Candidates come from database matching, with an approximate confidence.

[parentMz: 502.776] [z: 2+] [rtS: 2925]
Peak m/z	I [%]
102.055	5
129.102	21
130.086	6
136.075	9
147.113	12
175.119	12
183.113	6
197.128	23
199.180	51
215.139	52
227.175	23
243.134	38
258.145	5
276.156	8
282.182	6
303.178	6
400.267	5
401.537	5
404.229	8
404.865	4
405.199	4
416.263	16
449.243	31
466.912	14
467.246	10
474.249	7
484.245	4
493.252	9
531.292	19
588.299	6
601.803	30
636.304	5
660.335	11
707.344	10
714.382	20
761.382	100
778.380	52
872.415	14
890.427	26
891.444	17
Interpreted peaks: y(1) +K at 147.113; y(5) at 636.304; y(6) +A at 707.344; y(7) +A at 778.380; y(8) +L at 891.444; b(2) +IL at 227.175; y(1)-H2O at 129.102; y(1)-NH3 at 130.086; y(2)-NH3 at 258.145; y(7)-CH4SO at 714.382; a(2) at 199.180
Call: ILAADM[+15.9949]VQK - 0.99
PTMs: oxidation on M6; Chemical formula: C43H77N11O14S; Protein: Transketolase (tkt, C0CUV7); Observed mass: 1003.537 Da; Residues the ladder does not order: D5-Q8

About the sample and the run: Recorded for this sample: material: cell lysate; treatment: vehicle (DMSO); time: 4 h. The protease used was trypsin. The spectra were recorded on Orbitrap Fusion.